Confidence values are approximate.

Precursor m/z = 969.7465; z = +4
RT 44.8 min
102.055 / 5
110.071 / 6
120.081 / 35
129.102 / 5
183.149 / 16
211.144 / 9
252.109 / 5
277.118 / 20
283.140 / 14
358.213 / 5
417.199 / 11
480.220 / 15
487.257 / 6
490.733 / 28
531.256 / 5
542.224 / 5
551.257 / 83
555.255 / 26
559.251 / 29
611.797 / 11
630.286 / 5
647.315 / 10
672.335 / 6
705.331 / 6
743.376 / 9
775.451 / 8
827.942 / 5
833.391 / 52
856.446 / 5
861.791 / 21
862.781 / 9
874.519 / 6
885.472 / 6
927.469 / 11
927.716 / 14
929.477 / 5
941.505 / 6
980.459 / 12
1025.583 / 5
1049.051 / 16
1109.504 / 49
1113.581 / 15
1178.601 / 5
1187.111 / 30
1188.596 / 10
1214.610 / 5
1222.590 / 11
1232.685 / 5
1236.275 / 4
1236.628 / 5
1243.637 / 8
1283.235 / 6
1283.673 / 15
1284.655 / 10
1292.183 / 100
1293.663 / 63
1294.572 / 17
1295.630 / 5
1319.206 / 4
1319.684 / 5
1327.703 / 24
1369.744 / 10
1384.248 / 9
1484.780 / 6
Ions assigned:
mz,ion
775.451,y6
874.519,y7
1232.685,y10
1369.744,y11
1484.780,y12
827.942,y14(2+)
941.505,y16(2+)
1049.051,y18(2+)
1113.581,y19(2+)
1187.111,y20(2+)
1292.183,y22(2+)
861.791,y22(3+)
1327.703,y23(2+)
885.472,y23(3+)
1384.248,y24(2+)
252.109,b2
480.220,b4
551.257,b5
705.331,b7
833.391,b8
417.199,b8(2+)
980.459,b9
490.733,b9(2+)
1109.504,b10
555.255,b10(2+)
1222.590,b11
611.797,b11(2+)
647.315,b12(2+)
129.102,y1-H2O
1178.601,y20-NH3(2+)
1283.673,y22-NH3(2+)
743.376,b14-H2O(2+)
183.149,internal PI-CO
211.144,internal PI
277.118,internal FE
283.140,internal PGQ
358.213,internal PIF
487.257,internal PIFE
559.251,internal PGQFE
672.335,internal PGQFEI
102.055,immonium E
110.071,immonium H
120.081,immonium F
First choice: HNEVAPGQFEIAPIFESQNLAVDHNMLVMEVLRK (confidence 0.99)
Bond coverage: 19 of 33 | Measured neutral mass: 3874.957 Da | Stretches of unproven order: H1-N2, E3-V4, P6-G7, P13-I14, S17-Q18, N19-L20, A21-V22, N25-L27, M29-K34

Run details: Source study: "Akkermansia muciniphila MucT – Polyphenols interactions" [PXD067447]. Species sampled: Akkermansia muciniphila ATCC BAA-835. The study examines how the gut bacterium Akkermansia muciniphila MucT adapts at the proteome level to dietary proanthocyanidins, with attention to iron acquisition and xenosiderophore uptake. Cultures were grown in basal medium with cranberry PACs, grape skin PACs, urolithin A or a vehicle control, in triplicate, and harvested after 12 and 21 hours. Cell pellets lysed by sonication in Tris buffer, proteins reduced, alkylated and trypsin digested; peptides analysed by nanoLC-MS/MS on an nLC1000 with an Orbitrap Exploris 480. Recorded for this sample: strain: MucT (ATCC BAA-835); material: cells; medium: basal medium; treatment: vehicle control; time: 21 h. For digestion, trypsin was used. Instrument: Orbitrap Exploris 480; fragmentation: HCD.